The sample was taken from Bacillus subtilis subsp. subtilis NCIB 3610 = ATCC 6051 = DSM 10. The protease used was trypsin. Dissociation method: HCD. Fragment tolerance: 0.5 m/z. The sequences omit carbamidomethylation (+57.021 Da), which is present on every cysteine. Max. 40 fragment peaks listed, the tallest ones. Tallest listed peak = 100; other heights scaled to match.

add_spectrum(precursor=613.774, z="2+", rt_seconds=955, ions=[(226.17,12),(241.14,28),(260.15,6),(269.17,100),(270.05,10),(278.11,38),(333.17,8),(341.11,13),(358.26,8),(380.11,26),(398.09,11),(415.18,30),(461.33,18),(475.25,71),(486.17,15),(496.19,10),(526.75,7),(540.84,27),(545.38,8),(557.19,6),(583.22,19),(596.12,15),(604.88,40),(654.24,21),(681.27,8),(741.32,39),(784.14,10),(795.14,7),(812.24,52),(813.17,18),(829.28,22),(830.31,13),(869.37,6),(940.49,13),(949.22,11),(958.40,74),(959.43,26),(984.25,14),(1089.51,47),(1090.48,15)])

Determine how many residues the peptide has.
Length: 11 residues.

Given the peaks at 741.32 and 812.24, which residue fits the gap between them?
The gap amounts to 70.92; the matching residue is alanine (A) at residue mass 71.04.

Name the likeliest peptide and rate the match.
1. HMEGNTAAHMK, 0.99

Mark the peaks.
278.11: y2, 415.18: y3, 486.17: y4, 557.19: y5, 829.28: y8, 958.40: y9, 1089.51: y10, 545.38: y10^2, 269.17: b2, 398.09: b3, 741.32: b7, 812.24: b8, 949.22: b9, 475.25: b9^2, 540.84: b10^2, 260.15: y2-18, 940.49: y9-18, 380.11: b3-18, 795.14: b8-17, 241.14: a2, 604.88: precursor-18^2, 813.17: b8 isotope, 830.31: y8 isotope, 959.43: y9 isotope, 1090.48: y10 isotope

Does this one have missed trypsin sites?
No missed cleavages.

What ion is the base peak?
m/z 269.17 is assigned as b2, that is, the first 2 residues (HM), charge 1+.

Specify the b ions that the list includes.
b2, b3, b7, b8, b9 and b10.